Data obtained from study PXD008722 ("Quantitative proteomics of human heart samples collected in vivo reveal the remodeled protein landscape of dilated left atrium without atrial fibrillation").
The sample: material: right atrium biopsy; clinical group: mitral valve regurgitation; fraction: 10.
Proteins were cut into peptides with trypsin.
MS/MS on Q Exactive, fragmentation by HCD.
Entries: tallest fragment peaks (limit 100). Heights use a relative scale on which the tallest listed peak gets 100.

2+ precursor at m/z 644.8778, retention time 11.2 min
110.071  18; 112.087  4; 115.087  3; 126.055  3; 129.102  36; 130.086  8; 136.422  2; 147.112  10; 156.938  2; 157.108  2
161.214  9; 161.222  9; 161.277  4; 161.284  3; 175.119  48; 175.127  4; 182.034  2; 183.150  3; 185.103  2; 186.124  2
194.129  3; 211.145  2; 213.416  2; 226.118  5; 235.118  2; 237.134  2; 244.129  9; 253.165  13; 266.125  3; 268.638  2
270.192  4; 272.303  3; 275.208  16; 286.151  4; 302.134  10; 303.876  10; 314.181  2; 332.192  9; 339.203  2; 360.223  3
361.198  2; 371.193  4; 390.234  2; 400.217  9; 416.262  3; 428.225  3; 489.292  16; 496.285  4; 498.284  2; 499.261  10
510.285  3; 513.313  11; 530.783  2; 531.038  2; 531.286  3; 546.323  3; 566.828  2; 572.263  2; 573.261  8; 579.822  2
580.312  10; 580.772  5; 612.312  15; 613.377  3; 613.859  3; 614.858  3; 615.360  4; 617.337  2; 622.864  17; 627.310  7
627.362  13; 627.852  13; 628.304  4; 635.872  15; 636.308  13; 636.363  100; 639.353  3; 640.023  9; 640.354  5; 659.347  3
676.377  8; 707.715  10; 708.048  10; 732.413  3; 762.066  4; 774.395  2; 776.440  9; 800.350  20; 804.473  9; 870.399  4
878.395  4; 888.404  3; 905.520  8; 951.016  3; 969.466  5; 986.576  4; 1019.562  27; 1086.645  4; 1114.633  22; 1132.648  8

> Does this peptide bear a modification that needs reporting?
No modifications to list.

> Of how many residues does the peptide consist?
A total of 10 residues.

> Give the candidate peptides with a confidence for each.
1) IRNTKYPIQR (prob. 99%)

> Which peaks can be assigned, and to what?
112.087 [R-NH3 immonium], 157.108 [y1-H2O], 175.119 [y1], 253.165 [b2-NH3], 270.192 [b2], 286.151 [y2-NH3], 339.203 [int PIQ], 416.262 [y3], 496.285 [y4-NH3], 510.285 [y8 2+], 513.313 [y4], 579.822 [y9-NH3 2+], 613.377 [b5], 635.872 [precursor-H2O 2+], 636.363 [precursor-NH3 2+], 659.347 [y5-NH3], 676.377 [y5], 776.440 [b6], 804.473 [y6], 905.520 [y7], 986.576 [b8], 1019.562 [y8], 1086.645 [a9], 1114.633 [b9]

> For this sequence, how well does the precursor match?
The error is -0.1 ppm relative to the theoretical m/z of 644.8779.

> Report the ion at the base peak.
The peak at m/z 636.363 comes from precursor-NH3 2+, that is, the whole peptide after loss of ammonia.

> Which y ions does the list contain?
y1, y3, y4, y5, y6, y7 and y8.